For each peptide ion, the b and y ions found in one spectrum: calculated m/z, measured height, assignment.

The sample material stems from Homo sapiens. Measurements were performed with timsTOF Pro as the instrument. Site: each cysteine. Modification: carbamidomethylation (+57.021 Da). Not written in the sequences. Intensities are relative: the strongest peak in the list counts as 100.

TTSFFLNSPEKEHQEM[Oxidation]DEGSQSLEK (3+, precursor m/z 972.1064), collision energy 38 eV
389.239 (100) <y3>
584.271 (62) <b5>
604.330 (46) <y5>
767.328 (45) <y13++>
811.398 (16) <b7>
1008.944 (44) <y17++>
1019.447 (54) <b17++>
1313.092 (57) <y22++>
1384.603 (37) <b24++>
1396.590 (12) <y12>

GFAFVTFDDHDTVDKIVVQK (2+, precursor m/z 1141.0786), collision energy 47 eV
275.171 (75) <y2>
276.134 (93) <b3>
374.240 (49) <y3>
423.203 (50) <b4>
473.308 (48) <y4>
522.271 (59) <b5>
586.392 (100) <y5>
623.319 (64) <b6>
714.487 (36) <y6>
770.387 (44) <b7>
829.514 (34) <y7>
885.414 (84) <b8>
1000.441 (33) <b9>
1029.630 (20) <y9>
1137.500 (11) <b10>
1144.657 (9) <y10>
1252.527 (9) <b11>
1281.716 (24) <y11>
1353.575 (17) <b12>
1452.643 (42) <b13>
1511.770 (8) <y13>
1658.838 (34) <y14>

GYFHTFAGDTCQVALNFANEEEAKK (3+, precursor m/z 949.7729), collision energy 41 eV
498.714 (21) <b9++>
505.219 (20) <b4>
549.238 (75) <b10++>
590.286 (68) <y10++>
604.330 (65) <y5>
606.267 (73) <b5>
646.828 (74) <y11++>
682.346 (64) <y12++>
693.283 (55) <b12++>
731.880 (100) <y13++>
733.373 (37) <y6>
742.817 (44) <b13++>
753.336 (10) <b6>
824.373 (29) <b7>
847.416 (60) <y7>
918.453 (70) <y8>
965.433 (54) <b17++>
1012.473 (54) <y18++>
1047.992 (11) <y19++>
1065.521 (12) <y9>
1121.526 (44) <y20++>
1172.050 (33) <y21++>
1179.564 (58) <y10>
1187.016 (54) <b21++>
1240.579 (21) <y22++>
1257.499 (23) <b11>
1292.648 (61) <y11>

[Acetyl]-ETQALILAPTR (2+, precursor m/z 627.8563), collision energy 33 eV
373.219 (29) <y3>
401.167 (36) <b3>
444.257 (92) <y4>
472.204 (60) <b4>
557.341 (100) <y5>
585.288 (34) <b5>
670.425 (36) <y6>
698.372 (25) <b6>
783.509 (97) <y7>
854.546 (21) <y8>
882.493 (10) <b8>
982.604 (32) <y9>

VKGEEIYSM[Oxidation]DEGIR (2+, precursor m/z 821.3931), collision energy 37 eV
228.171 (59) <b2>
285.192 (64) <b3>
345.224 (100) <y3>
414.235 (46) <b4>
474.267 (59) <y4>
543.277 (38) <b5>
589.294 (76) <y5>
656.361 (69) <b6>
736.329 (35) <y6>
819.425 (62) <b7>
823.361 (39) <y7>
986.425 (76) <y8>
1099.509 (31) <y9>
1168.519 (20) <b10>
1228.551 (57) <y10>
1414.615 (79) <y12>

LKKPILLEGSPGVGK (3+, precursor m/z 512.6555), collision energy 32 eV
303.203 (64) <y3>
360.224 (25) <y4>
370.281 (68) <b3>
457.277 (100) <y5>
467.334 (40) <b4>
544.309 (36) <y6>
580.418 (46) <b5>
601.330 (49) <y7>
647.890 (28) <y13++>
693.502 (50) <b6>
711.938 (29) <y14++>
730.373 (35) <y8>
806.586 (43) <b7>
843.457 (33) <y9>
956.541 (6) <y10>
1079.682 (27) <b10>

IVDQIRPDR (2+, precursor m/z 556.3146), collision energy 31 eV
328.187 (39) <b3>
387.199 (100) <y3>
456.245 (25) <b4>
543.300 (14) <y4>
569.329 (26) <b5>
656.384 (15) <y5>
725.430 (29) <b6>
899.469 (21) <y7>
937.510 (35) <b8>
998.538 (11) <y8>

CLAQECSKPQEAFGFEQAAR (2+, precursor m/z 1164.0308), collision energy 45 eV
317.193 (43) <y3>
345.159 (54) <b3>
445.252 (100) <y4>
602.260 (40) <b5>
762.291 (13) <b6>
778.384 (53) <y7>
849.323 (54) <b7>
977.418 (27) <b8>
996.490 (47) <y9>
1331.572 (28) <b11>
1350.644 (22) <y12>

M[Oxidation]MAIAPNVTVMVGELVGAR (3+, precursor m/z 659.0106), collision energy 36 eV
279.083 (68) <b2>
303.178 (100) <y3>
350.120 (53) <b3>
402.246 (35) <y4>
463.204 (35) <b4>
515.330 (28) <y5>
515.789 (36) <y10++>
534.241 (33) <b5>
566.313 (61) <y11++>
631.294 (48) <b6>
644.373 (30) <y6>
701.394 (58) <y7>
745.337 (35) <b7>
800.462 (75) <y8>
844.406 (8) <b8>
931.503 (39) <y9>
1030.571 (8) <y10>
1131.619 (38) <y11>